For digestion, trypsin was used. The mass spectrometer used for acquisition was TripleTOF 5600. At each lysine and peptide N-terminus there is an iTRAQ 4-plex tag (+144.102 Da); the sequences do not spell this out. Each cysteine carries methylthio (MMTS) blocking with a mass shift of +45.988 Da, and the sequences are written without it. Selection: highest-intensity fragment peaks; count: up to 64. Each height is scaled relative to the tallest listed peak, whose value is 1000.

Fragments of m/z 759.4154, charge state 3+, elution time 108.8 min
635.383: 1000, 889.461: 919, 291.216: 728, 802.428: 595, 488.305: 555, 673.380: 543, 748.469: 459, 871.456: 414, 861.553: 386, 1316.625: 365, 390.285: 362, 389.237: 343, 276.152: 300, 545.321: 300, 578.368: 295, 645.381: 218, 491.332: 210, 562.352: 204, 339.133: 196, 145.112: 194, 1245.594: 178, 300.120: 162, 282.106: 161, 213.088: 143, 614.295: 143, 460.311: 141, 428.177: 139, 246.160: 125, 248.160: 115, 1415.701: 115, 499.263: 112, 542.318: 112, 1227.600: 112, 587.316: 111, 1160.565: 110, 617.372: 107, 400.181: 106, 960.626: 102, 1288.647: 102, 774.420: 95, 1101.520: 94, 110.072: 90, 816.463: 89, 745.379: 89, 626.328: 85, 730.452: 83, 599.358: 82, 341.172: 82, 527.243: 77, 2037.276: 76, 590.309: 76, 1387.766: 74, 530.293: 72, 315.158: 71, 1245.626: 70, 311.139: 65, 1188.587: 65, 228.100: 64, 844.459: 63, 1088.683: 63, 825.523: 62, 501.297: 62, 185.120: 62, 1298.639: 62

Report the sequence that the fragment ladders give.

The precursor, m/z 759.4154 with charge state 3+, has neutral mass 2275.224 Da.

The y-ion series, read from the C-terminus, with a start of 19.018 (water plus a proton):
y1 291.216: +272.198 = K(+144.10)
y2 390.285: +99.069 = V
y3 491.332: +101.047 = T
y4 578.368: +87.036 = S
y5 635.383: +57.015 = G
y6 748.469: +113.086 = L/I
y7 861.553: +113.084 = L/I
y8 960.626: +99.073 = V
y ion 1088.683: +128.057 = a gap that could be Q, or A + G
Remainder from the last y ion to MH+: 1187.55 = an unresolved gap

b series from the N-terminal end, starting value H+ (1.007):
b1 276.152: +275.145 = M with the terminal +144.10
b2 389.237: +113.085 = L/I
b3 488.305: +99.068 = V
b4 545.321: +57.016 = G
b5 673.380: +128.059 = Q
b6 802.428: +129.048 = E
b7 889.461: +87.033 = S
b ion 1188.587: +299.126 = an unresolved gap
b ion 1245.594: +57.007 = G
b ion 1316.625: +71.031 = A
b ion 1415.701: +99.076 = V

The steps fix MLVGQES[299.126]GAVLLGSTVK, where a mass stands for residues that they leave open. Read L as L or I.

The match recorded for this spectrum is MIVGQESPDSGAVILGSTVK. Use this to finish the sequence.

299.126 = PDS (calculated 299.112)
The peptide's calculated mass is 2275.234 Da.

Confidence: 0.99
What each peak is: [(213.088, "internal PD"), (248.160, "a1"), (276.152, "b1"), (291.216, "y1"), (300.120, "internal SPD"), (389.237, "b2"), (390.285, "y2"), (428.177, "internal PDSGA"), (460.311, "a3"), (488.305, "b3"), (491.332, "y3"), (545.321, "b4"), (578.368, "y4"), (617.372, "y5-H2O"), (635.383, "y5"), (673.380, "b5"), (730.452, "y6-H2O"), (748.469, "y6"), (802.428, "b6"), (861.553, "y7"), (871.456, "b7-H2O"), (889.461, "b7"), (960.626, "y8"), (1088.683, "y10"), (1188.587, "b10"), (1227.600, "b11-H2O"), (1245.594, "b11"), (1298.639, "b12-H2O"), (1316.625, "b12"), (1415.701, "b13")]